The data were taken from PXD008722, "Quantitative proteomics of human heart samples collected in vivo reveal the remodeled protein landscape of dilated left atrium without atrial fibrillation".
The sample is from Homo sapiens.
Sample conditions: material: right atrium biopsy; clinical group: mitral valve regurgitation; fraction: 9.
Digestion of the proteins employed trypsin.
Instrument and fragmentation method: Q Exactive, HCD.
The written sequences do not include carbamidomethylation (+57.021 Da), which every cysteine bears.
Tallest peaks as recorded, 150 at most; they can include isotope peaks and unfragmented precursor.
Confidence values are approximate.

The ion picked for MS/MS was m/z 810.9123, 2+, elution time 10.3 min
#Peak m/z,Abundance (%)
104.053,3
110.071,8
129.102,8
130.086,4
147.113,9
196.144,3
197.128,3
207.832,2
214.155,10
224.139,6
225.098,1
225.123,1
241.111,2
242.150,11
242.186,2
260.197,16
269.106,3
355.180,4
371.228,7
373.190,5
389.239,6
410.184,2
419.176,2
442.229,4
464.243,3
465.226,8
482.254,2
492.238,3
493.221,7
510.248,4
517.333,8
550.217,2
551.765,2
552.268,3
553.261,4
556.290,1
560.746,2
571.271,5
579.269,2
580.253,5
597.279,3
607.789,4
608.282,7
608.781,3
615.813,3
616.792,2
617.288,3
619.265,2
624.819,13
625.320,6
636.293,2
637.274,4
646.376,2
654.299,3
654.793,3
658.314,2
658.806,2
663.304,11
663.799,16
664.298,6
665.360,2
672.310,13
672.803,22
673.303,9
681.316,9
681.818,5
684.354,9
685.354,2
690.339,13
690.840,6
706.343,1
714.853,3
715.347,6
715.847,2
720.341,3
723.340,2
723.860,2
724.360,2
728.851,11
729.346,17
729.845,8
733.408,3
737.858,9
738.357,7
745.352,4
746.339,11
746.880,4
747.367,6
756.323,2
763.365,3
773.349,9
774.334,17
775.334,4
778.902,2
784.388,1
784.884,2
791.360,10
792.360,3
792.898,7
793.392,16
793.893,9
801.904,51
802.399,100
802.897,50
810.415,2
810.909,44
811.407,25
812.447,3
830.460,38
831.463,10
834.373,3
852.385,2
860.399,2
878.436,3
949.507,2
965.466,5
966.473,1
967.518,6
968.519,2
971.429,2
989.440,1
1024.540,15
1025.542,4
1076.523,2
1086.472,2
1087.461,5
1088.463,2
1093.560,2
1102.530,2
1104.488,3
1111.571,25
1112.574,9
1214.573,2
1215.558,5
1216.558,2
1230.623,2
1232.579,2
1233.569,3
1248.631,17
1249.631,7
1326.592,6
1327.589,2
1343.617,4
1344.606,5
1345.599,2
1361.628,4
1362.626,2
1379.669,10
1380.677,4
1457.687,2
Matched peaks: y1 +K 147.113, y2 +I 260.197, y3 +E 389.239, y4 +K 517.333, y5 +E 646.376, y6 +S 733.408, y7 +P 830.460, y8 +H 967.518, y9 +G 1024.540, y10 +S 1111.571, y10^2 556.290, y11 +H 1248.631, y11^2 624.819, y12 +M 1379.669, y12^2 690.339, y13^2 +L 746.880, b2 +QL 242.150, b3 +M 373.190, b4 +H 510.248, b5 +S 597.279, b6 +G 654.299, b7 +H 791.360, b10 +PSE 1104.488, b11 +K 1232.579, b11^2 616.792, b12 +E 1361.628, b12^2 681.316, b13^2 +I 737.858, y1-18 129.102, y1-17 130.086, y2-18 242.186, y3-18 371.228, y8-18 949.507, y10-18 1093.560, y11-18 1230.623, y11-18^2 615.813, b2-18 224.139, b2-17 225.123, b3-18 355.180, b4-18 492.238, b4-17 493.221, b5-18 579.269, b5-17 580.253, b6-18 636.293, b6-17 637.274, b7-18 773.349, b7-17 774.334, b10-18 1086.472, b10-17 1087.461, b11-18 1214.573, b11-17 1215.558, b11-18^2 607.789, b11-17^2 608.282, b12-18 1343.617, b12-17 1344.606, b12-18^2 672.310, b12-17^2 672.803, b13-17 1457.687, b13-18^2 728.851, b13-17^2 729.346, a2 214.155, a4 482.254, a7 763.365, parent-18^2 801.904, parent-17^2 802.399, parent^2 810.909, internal HS 225.098, internal MH-28 241.111, internal MH 269.106, internal HSGH 419.176, internal PSEK 442.229, internal PSEKE 571.271, internal PSEKEI 684.354, M immonium 104.053, H immonium 110.071, b11-17^2 M+1 608.781, y11^2 M+1 625.320, b12-17^2 M+1 673.303, b12^2 M+1 681.818, internal PSEKEI M+1 685.354, y12^2 M+1 690.840, b13-17^2 M+1 729.845, b13^2 M+1 738.357, b7-17 M+1 775.334, b7 M+1 792.360, parent-17^2 M+1 802.897, parent^2 M+1 811.407, y7 M+1 831.463, y8 M+1 968.519, y9 M+1 1025.542, b10-17 M+1 1088.463, y10 M+1 1112.574, b11-17 M+1 1216.558, y11 M+1 1249.631, b12-17 M+1 1345.599, b12 M+1 1362.626, y12 M+1 1380.677
Proposed sequence: QLMHSGHPSEKEIK [0.99]
Modified residues: none
Chemical formula: C69H113N21O22S
Mass error: +0.7 ppm
Cleavages seen: 13 of 13